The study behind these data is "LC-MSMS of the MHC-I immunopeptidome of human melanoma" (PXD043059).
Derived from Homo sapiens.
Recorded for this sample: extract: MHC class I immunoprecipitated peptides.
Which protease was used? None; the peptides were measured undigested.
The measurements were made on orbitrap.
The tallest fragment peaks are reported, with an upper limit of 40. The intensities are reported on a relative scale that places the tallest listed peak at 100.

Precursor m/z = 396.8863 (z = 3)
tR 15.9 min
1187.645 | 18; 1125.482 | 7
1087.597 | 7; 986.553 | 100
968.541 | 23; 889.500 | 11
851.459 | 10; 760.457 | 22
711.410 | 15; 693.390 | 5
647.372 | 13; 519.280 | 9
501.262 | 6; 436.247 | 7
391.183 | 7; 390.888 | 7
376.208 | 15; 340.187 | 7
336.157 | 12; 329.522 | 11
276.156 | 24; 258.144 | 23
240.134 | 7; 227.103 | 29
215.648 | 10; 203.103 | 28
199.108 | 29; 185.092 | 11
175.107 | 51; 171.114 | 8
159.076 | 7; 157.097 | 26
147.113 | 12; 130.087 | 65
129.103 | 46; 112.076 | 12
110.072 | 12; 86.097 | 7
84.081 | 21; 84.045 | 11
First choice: TTPEIKKDEK
Assignment confidence: 0.99
Formula: C51H89N13O19; Theoretical neutral mass: 1187.6398 Da; Error: -2.3 ppm; Explained intensity: 81%; Cleavages seen: 9 of 9; Source protein: Probable RNA-binding protein 19 (RBM19, Q9Y4C8); Position in protein: 107-116; Order not shown by the fragments: none
Fragment matches:
y8: 986.55
y1-NH3: 130.09
a2: 175.11
y1-H2O: 129.10
internal TP: 199.11
internal PE: 227.10
b2: 203.10
y2: 276.16
y2-H2O: 258.14
y8-H2O: 968.54
y6: 760.46
immonium K-NH3: 84.08
internal PEIKKD: 711.41
y5: 647.37
y1: 147.11
immonium E-H2O: 84.05
y7: 889.50
y8+++: 329.52
b2-H2O: 185.09
y4: 519.28
internal TP-CO: 171.11
internal PEI: 340.19
precursor-H2O+++: 390.89
immonium L/I: 86.10
y9: 1087.60
y3: 391.18
y7-H2O++: 436.25
y4-H2O: 501.26